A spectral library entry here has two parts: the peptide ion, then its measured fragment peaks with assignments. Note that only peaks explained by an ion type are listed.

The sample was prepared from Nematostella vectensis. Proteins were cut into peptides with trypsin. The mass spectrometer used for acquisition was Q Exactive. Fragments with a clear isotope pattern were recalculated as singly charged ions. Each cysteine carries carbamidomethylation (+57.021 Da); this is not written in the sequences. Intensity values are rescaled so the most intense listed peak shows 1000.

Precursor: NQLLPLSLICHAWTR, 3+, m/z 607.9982
159.092: 27 (imm W)
175.119: 82 (y1)
183.149: 168 (int. LP-CO)
199.180: 54 (int. LL-CO)
201.123: 33 (int. LS)
211.144: 103 (int. LP)
226.082: 154 (b2-NH3)
227.175: 30 (int. LL)
243.109: 382 (b2)
276.166: 40 (y2)
280.165: 34 (int. PLS-H2O)
298.177: 80 (int. PLS)
339.166: 83 (b3-NH3)
356.193: 267 (b3)
411.259: 81 (int. LPLS)
462.247: 61 (y3)
524.342: 32 (int. PLSLI)
533.286: 74 (y4)
670.342: 129 (y5)
1056.542: 111 (y8)
1143.572: 524 (y9)
1256.655: 118 (y10)
1353.708: 1000 (y11)
1466.793: 254 (y12)
1579.872: 39 (y13)
Confidence in the match: firm, 99%

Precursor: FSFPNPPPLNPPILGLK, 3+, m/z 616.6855
129.102: 452 (y1-H2O)
130.087: 78 (y1-NH3)
147.113: 135 (y1)
207.113: 62 (a2)
308.195: 70 (int. PPL)
405.252: 69 (int. PPPL)
421.280: 68 (int. PPIL)
430.302: 69 (y4)
519.293: 150 (int. PPPLN)
593.272: 178 (b5)
640.440: 233 (y6)
672.320: 96 (b6-H2O)
690.322: 196 (b6)
737.492: 1000 (y7)
787.380: 128 (b7)
851.540: 147 (y8)
1061.678: 90 (y10)
1158.726: 237 (y11)
1255.777: 277 (y12)
Confidence in the match: firm, 99%

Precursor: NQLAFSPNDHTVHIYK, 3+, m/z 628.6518
130.086: 108 (y1-NH3)
136.076: 129 (imm Y)
147.113: 217 (y1)
157.134: 77 (int. LA-CO)
185.129: 108 (int. LA)
191.117: 44 (int. AF-CO)
207.113: 48 (int. FS-CO)
219.113: 100 (int. AF)
226.083: 431 (b2-NH3)
235.108: 80 (int. FS)
243.109: 714 (b2)
292.164: 116 (y2-H2O)
310.175: 471 (y2)
327.131: 42 (int. PND)
339.166: 80 (b3-NH3)
356.194: 231 (b3)
423.258: 85 (y3)
553.756: 78 (b10-H2O^2)
560.320: 146 (y4)
574.297: 41 (b5)
760.430: 41 (y6)
764.877: 351 (y13^2)
1012.528: 47 (y8)
1205.611: 100 (y10-H2O)
1223.612: 1000 (y10)
1293.639: 152 (y11-NH3)
1310.652: 521 (y11)
1439.709: 102 (y12-H2O)
1457.717: 323 (y12)
1510.736: 68 (y13-H2O)
1641.836: 439 (y14)
Confidence in the match: firm, 99%

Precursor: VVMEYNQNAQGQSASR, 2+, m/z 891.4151
136.075: 61 (imm Y)
171.149: 550 (a2)
175.119: 117 (y1)
199.144: 723 (b2)
233.095: 75 (int. ME-CO)
243.108: 50 (int. NQ)
261.091: 479 (int. ME)
262.150: 206 (y2)
278.114: 45 (int. YN)
330.184: 172 (b3)
333.187: 167 (y3)
360.158: 125 (int. VME)
420.220: 471 (y4)
424.153: 131 (int. MEY)
431.234: 114 (a4)
459.226: 297 (b4)
523.221: 57 (int. VMEY)
548.276: 55 (y5)
605.298: 881 (y6)
715.346: 33 (y7-H2O)
716.328: 69 (y7-NH3)
733.357: 447 (y7)
804.394: 595 (y8)
901.408: 39 (y9-NH3)
918.436: 737 (y9)
1029.470: 164 (y10-NH3)
1046.497: 409 (y10)
1143.510: 122 (y11-NH3)
1160.542: 1000 (y11)
1306.579: 103 (y12-NH3)
1323.601: 966 (y12)
1452.644: 366 (y13)
1583.687: 258 (y14)
Confidence in the match: firm, 99%

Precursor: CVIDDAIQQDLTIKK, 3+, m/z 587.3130
129.103: 527 (y1-H2O)
130.086: 128 (y1-NH3)
133.043: 160 (a1)
147.113: 199 (y1)
232.111: 1000 (a2)
260.106: 291 (b2)
275.209: 172 (y2)
302.098: 193 (int. DDA)
344.145: 127 (int. IDD)
415.182: 154 (int. IDDA)
443.213: 101 (int. VIDD)
478.281: 69 (y8-H2O^2)
489.339: 97 (y4)
602.424: 91 (y5)
603.245: 65 (b5)
636.859: 104 (y11^2)
674.282: 234 (b6)
717.451: 91 (y6)
828.486: 73 (y7-NH3)
845.511: 268 (y7)
956.545: 217 (y8-NH3)
973.567: 351 (y8)
1086.652: 83 (y9)
1387.738: 271 (y12)
1500.825: 538 (y13)
Confidence in the match: firm, 99%

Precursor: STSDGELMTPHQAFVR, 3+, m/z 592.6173
161.092: 250 (a2)
171.076: 155 (b2-H2O)
175.119: 127 (y1)
187.071: 75 (int. GE)
189.087: 191 (b2)
203.066: 48 (int. SD)
215.139: 46 (int. EL-CO)
235.119: 40 (int. PH)
243.134: 44 (int. EL)
258.107: 46 (b3-H2O)
260.087: 52 (int. SDG)
300.155: 77 (int. GEL)
302.099: 60 (int. DGE)
389.130: 59 (int. SDGE)
478.259: 67 (y8^2)
492.294: 109 (y4)
534.773: 37 (y9-H2O^2)
535.268: 36 (y9-NH3^2)
620.353: 143 (y5)
757.409: 300 (y6)
785.874: 34 (y14-NH3^2)
854.462: 1000 (y7)
955.509: 261 (y8)
1086.551: 260 (y9)
1199.632: 90 (y10)
1385.697: 88 (y12)
1500.723: 76 (y13)
1587.755: 141 (y14)
Confidence in the match: firm, 99%